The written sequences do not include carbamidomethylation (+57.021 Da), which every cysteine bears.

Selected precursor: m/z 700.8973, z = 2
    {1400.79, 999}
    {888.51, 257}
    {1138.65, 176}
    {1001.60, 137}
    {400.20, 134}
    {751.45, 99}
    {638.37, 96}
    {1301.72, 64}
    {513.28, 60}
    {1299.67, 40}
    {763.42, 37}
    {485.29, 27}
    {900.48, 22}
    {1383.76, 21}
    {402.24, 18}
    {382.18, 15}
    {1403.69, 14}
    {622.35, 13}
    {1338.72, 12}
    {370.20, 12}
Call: VYHLHIHVLGGR (low); VYHIHLHVLGGR (low)
The I/L forms fit the peaks equally well.
Assigned peaks under the best match: 1400.79 = parent, 888.51 = y8, 1138.65 = y10, 1001.60 = y9, 400.20 = b3, 751.45 = y7, 638.37 = y6, 1301.72 = y11, 513.28 = b4, 763.42 = b6, 485.29 = a4, 900.48 = b7, 402.24 = y4, 382.18 = b3-H2O

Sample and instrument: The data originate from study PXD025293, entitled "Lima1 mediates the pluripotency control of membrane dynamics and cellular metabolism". The sample derives from Mus musculus. Experimental condition: treatment: proximity-dependent biotinylation of Lima1 interactors; extract: anti-biotin antibody enrichment of biotinylated peptides. Digestion was done with trypsin. MS used: timsTOF Pro. Fragments with a clear isotope pattern were recalculated as singly charged ions.